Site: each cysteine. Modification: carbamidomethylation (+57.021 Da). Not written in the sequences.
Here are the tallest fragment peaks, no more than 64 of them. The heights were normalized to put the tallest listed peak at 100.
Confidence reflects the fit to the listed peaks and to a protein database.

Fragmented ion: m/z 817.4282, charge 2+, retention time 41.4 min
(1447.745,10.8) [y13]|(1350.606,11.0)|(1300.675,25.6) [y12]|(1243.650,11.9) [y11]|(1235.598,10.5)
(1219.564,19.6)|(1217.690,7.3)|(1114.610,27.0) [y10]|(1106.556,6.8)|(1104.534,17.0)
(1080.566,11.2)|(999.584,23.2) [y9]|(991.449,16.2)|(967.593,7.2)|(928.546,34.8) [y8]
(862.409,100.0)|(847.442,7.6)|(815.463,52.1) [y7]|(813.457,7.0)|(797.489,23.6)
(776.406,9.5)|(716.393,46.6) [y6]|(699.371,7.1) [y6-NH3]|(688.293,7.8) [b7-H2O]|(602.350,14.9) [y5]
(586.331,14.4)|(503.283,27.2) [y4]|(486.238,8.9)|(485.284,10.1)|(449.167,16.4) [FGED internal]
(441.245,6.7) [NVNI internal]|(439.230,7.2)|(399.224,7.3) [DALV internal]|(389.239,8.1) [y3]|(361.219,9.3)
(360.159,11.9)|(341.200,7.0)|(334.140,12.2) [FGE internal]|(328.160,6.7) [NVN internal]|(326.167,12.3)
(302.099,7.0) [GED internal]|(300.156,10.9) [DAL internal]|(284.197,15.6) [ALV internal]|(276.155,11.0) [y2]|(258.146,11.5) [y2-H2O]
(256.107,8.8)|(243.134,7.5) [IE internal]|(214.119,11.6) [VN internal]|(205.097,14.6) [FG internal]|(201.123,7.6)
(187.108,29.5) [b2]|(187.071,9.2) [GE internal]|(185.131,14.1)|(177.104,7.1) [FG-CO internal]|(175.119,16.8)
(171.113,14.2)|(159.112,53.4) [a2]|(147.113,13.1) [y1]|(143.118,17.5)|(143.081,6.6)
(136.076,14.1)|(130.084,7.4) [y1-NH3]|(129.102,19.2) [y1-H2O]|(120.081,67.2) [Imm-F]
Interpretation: SVFGEDALVNVNIEK
P(correct): 99%
PTMs: none | Formula: C72H116N18O25 | Monoisotopic mass: 1632.8359 Da | Precursor error: +3.6 ppm | Precursor neutral mass: 1632.842 Da

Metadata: Peptides were produced with trypsin as the protease. Analysis was carried out on Q Exactive.